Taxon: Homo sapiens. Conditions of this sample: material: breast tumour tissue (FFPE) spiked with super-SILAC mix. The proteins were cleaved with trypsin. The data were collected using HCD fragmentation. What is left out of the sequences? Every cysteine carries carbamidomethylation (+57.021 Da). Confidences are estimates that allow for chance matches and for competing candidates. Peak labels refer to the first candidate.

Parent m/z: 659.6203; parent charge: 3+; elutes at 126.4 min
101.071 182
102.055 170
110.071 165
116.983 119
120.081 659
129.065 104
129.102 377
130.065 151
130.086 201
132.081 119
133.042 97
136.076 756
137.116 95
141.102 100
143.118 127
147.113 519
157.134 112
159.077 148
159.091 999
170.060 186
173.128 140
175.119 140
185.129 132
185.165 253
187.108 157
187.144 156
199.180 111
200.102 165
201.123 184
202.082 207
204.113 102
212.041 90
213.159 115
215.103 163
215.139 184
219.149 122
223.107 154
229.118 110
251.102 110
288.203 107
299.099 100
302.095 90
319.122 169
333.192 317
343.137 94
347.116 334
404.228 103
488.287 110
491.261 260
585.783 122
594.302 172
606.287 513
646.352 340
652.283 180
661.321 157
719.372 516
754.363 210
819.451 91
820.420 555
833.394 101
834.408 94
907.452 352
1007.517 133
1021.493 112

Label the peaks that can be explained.
immonium W 159.09
immonium Y 136.08
y7 820.42
y1 147.11
y6 719.37
y5 606.29
y1-18 129.10
y8 907.45
b2 347.12
y2 333.19
y4 491.26
internal SN 202.08
y1-17 130.09
internal TI 215.14
internal ID-28 201.12
a2 319.12
internal TI-28 187.14
internal SY-28 223.11
internal SA 159.08
y9 1021.49
internal ID 229.12
internal SY 251.10
y3 404.23
immonium C(cam) 133.04

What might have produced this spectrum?
1) WCSYSASNNSTIDSAWK (very strong)

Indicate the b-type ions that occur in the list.
b2.

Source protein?
E3 ubiquitin-protein ligase HUWE1 (HUWE1, Q7Z6Z7), residues 1627 to 1643.

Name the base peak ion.
m/z 159.091 is assigned as immonium W, that is, the immonium ion of tryptophan.